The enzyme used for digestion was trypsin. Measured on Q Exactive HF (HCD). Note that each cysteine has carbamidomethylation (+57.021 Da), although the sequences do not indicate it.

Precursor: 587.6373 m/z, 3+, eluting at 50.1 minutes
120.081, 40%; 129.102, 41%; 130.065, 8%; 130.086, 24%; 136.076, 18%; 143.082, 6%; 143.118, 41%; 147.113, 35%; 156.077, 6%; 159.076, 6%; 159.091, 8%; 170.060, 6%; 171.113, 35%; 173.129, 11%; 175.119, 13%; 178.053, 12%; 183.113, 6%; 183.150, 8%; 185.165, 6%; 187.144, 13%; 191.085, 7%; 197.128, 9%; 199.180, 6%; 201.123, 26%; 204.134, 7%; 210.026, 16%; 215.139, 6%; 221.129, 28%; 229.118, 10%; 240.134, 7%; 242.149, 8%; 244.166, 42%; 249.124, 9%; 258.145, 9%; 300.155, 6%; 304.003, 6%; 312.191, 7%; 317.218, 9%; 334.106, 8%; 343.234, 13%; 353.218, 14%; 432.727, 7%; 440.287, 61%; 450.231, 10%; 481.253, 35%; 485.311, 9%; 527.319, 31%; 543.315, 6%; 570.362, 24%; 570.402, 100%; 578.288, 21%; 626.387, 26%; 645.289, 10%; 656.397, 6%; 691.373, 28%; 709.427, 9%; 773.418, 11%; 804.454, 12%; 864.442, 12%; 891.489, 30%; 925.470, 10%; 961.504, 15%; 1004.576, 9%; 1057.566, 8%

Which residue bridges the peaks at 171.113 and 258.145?
They sit 87.032 apart, and that matches serine (S) (residue mass 87.032).

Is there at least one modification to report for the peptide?
Yes, report oxidation on M11.

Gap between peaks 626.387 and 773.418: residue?
The observed gap, 147.031, agrees with the residue mass of methionine (M) with oxidation, 147.035.

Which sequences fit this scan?
VASMDSIGNLM[Oxidation]VSPPVK
ID confidence: 0.99

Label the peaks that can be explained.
{"147.113": "y1", "343.234": "y3", "440.287": "y4", "527.319": "y5", "626.387": "y6", "773.418": "y7", "1057.566": "y10", "171.113": "b2", "258.145": "b3", "129.102": "y1-H2O", "130.086": "y1-NH3", "709.427": "y7-CH4SO", "240.134": "b3-H2O", "143.118": "a2", "334.106": "internal SMD"}

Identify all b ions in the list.
b2 and b3.

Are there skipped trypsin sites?
No missed sites.